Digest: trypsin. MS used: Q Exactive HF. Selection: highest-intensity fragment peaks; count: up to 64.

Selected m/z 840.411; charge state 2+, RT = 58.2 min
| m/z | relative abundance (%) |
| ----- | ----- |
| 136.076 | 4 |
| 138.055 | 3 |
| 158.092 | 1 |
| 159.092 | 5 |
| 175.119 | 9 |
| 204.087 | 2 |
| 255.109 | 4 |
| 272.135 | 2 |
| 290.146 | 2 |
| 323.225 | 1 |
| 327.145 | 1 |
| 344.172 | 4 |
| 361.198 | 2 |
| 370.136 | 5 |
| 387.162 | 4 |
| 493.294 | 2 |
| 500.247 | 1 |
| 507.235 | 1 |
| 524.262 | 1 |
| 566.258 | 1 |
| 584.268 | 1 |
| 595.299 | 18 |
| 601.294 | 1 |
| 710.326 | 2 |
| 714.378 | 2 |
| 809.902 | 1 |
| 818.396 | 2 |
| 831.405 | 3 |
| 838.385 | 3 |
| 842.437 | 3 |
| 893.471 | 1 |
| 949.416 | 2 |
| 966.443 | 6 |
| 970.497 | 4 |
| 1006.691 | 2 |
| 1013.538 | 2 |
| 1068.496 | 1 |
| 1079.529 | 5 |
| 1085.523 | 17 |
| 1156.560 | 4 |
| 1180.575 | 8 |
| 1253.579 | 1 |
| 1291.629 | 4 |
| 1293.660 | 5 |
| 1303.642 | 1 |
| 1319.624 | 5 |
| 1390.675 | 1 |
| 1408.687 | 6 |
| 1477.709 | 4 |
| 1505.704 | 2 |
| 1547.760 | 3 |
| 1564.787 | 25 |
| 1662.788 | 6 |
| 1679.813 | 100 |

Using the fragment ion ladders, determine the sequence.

The precursor's neutral mass is 1678.807 Da, given m/z 840.411 and charge 2+.

y-ion ladder, read starting at the C-terminus, from H2O plus a proton (19.018):
y1 175.119: +156.101 = R
y2 361.198: +186.079 = W
y3 524.262: +163.064 = Y
y4 595.299: +71.037 = A
y5 710.326: +115.027 = D
y6 838.385: +128.059 = Q
y7 966.443: +128.058 = Q
y8 1079.529: +113.086 = L/I
y9 1180.575: +101.046 = T
y10 1293.660: +113.085 = L/I
y11 1408.687: +115.027 = D
y12 1564.787: +156.100 = R
Step from the final y ion to the whole peptide (MH+): 115.03 = D

b ladder from the N-terminus, baseline proton = 1.007:
b2 272.135: +271.128 = a gap consistent with D + R
b3 387.162: +115.027 = D
b4 500.247: +113.085 = L/I
b5 601.294: +101.047 = T
b6 714.378: +113.084 = L/I
b7 842.437: +128.059 = Q
b8 970.497: +128.060 = Q
b9 1085.523: +115.026 = D
b10 1156.560: +71.037 = A
b11 1319.624: +163.064 = Y
b12 1505.704: +186.080 = W
Final b -> MH+ less water: 156.10 = R

Match = DRDITLQQDAYWR, mass (calc.) = 1678.806 Da. The masses do not tell L from I, so that choice is not read from the ladders.

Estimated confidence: secure, 99%
Peak labels:
ion	m/z
y1 +R	175.119
y2 +W	361.198
y3 +Y	524.262
y4 +A	595.299
y5 +D	710.326
y6 +Q	838.385
y7 +Q	966.443
y8 +L	1079.529
y9 +T	1180.575
y10 +I	1293.660
y11 +D	1408.687
y12 +R	1564.787
b2 +DR	272.135
b3 +D	387.162
b4 +I	500.247
b5 +T	601.294
b6 +L	714.378
b7 +Q	842.437
b8 +Q	970.497
b9 +D	1085.523
b10 +A	1156.560
b11 +Y	1319.624
b12 +W	1505.704
y1-17	158.092
y2-17	344.172
y3-17	507.235
y7-17	949.416
y11-18	1390.675
y12-17	1547.760
b2-17	255.109
b3-17	370.136
b5-17	584.268
b9-17	1068.496
a11	1291.629
a12	1477.709
precursor-18^2	831.405
precursor	1679.813
imm. Y	136.076
imm. W	159.092